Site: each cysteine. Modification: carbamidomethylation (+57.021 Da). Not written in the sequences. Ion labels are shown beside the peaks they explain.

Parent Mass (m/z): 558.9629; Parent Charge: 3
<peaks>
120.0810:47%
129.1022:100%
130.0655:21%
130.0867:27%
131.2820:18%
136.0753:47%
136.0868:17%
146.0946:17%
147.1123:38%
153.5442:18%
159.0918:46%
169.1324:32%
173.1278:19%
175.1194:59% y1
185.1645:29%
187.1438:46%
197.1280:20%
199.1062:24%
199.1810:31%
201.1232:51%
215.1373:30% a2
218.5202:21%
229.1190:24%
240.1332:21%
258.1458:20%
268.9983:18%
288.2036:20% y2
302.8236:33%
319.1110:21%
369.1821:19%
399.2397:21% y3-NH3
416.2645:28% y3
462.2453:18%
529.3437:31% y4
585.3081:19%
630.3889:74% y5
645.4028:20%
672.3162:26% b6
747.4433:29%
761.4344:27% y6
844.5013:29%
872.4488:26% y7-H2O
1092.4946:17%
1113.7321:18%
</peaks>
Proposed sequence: LEKGEDLEMTIQLR
Chance of being right: 99%
Theoretical neutral mass: 1673.8658 Da | Precursor mass error: +0.6 ppm | Bond coverage: 7 of 13 | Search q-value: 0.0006 | Organism: Proteus mirabilis | Observed mass: 1673.867 Da | Stretches of unproven order: L1-D6, L7-E8

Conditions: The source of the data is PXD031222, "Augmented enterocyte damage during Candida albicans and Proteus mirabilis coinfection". The study's record names Candida albicans and Proteus mirabilis HI4320. Recorded for this sample: strain: HI4320; medium: KBM cell culture medium; treatment: none (unconditioned medium); time: 5 h. The protein sample was treated with trypsin for digestion. The mass spectrometer used for acquisition was Q Exactive HF.